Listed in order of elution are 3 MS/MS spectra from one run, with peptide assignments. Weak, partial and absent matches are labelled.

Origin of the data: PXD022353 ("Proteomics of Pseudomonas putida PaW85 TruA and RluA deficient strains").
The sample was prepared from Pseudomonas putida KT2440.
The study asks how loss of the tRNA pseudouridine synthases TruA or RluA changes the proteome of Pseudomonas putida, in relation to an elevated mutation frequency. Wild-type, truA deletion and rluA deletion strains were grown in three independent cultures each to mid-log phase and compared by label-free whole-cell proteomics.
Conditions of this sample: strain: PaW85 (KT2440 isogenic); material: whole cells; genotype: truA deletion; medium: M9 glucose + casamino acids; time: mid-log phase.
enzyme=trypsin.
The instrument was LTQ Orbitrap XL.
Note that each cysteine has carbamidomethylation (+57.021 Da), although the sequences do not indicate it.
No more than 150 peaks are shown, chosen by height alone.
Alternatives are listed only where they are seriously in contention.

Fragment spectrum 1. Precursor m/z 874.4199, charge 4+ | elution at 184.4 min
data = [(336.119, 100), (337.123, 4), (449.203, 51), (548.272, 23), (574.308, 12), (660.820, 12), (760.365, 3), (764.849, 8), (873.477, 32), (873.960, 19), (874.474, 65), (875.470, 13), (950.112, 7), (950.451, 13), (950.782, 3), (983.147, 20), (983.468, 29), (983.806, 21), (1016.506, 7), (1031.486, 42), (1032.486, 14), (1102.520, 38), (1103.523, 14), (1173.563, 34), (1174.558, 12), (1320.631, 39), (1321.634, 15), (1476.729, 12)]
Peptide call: DGYLVVN[Deamidated]GGREGNATATNVEGVFAAGDVADHVYR 60%; else DGYLVVNGGREGNATATN[Deamidated]VEGVFAAGDVADHVYR 10%; else DGYLVVNGGREGN[Deamidated]ATATNVEGVFAAGDVADHVYR 10%; else DGYLVVNGGREGNATATNVEGVFAAGDVADHVYR picked at isotope +1 5%
A deamidated peptide is hard to tell from a heavier isotope of the unmodified one.
Source protein: Thioredoxin reductase (trxB, Q88PR2)
Neutral mass: 3493.650 Da
Fragment annotation (first sequence): b3 (336.119); b3 iso1 (337.123); b4 (449.203); b5 (548.272); y4 (574.308); y12^2 (660.820); y28^3 (950.112); y28^3 iso1 (950.451); y28^3 iso2 (950.782); y9 (1031.486); y9 iso1 (1032.486); y10 (1102.520); y10 iso1 (1103.523); y11 (1173.563); y11 iso1 (1174.558); y12 (1320.631); y12 iso1 (1321.634); y14 (1476.729)

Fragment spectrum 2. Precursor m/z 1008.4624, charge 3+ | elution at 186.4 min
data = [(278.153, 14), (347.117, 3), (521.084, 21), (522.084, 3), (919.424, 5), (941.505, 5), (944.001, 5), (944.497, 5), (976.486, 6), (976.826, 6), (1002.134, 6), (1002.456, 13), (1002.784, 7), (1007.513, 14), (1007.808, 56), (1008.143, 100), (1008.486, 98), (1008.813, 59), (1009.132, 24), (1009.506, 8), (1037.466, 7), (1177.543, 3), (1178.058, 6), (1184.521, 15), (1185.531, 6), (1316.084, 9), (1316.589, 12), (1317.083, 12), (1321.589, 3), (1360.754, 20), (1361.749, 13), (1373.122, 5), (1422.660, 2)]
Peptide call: WCLAHHKENFLYTHFDEICEIMK picked at isotope +2 35%; else WCLAHHKENFLYTHFEDICEIMK picked at isotope +2 25%; else WCLAHHKEN[Deamidated]FLYTHFDEICEIMK picked at isotope +1 20%; else WCLAHHQENFLYTHFDEICEIMK picked at isotope +2 5%
Neutral mass: 3022.365 Da (M+2 peak)
Fragment annotation (first sequence): y2 (278.153); b2 (347.117); b14^2 (919.424); p-NH3^3 (1002.134); y8 (1037.466); y18^2 (1177.543); y9 (1184.521); y9 iso1 (1185.531); b20^2 (1316.084); b20^2 iso1 (1316.589); b20^2 iso2 (1317.083); y10 (1321.589); y11 (1422.660)

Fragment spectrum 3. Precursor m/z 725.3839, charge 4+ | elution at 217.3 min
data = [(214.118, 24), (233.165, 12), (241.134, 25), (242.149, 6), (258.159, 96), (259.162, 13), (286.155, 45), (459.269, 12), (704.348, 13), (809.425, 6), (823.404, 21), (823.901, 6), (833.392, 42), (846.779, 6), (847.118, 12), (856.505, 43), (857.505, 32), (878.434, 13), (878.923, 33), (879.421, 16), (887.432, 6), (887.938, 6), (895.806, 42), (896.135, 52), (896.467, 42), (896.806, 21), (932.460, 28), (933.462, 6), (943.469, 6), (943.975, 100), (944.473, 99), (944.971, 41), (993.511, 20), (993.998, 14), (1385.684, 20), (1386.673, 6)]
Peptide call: NVFLQLN[Deamidated]ADKIAGKPENIVENMINGR 40%; else NVFLQ[Deamidated]LNADKIAGKPENIVENMINGR 20%; else NVFLQLNADKIAGKPENIVENMINGR picked at isotope +1 15%
Neutral mass: 2897.506 Da
Fragment annotation (first sequence): b2 (214.118); internal-IAG (242.149); y4 (459.269); y6 (704.348); y7 (833.392); y23^3 (846.779); y23^3 iso1 (847.118); y24^3 (895.806); y24^3 iso1 (896.135); y24^3 iso2 (896.467); y24^3 iso3 (896.806); y8 (932.460); y8 iso1 (933.462); y12 (1385.684)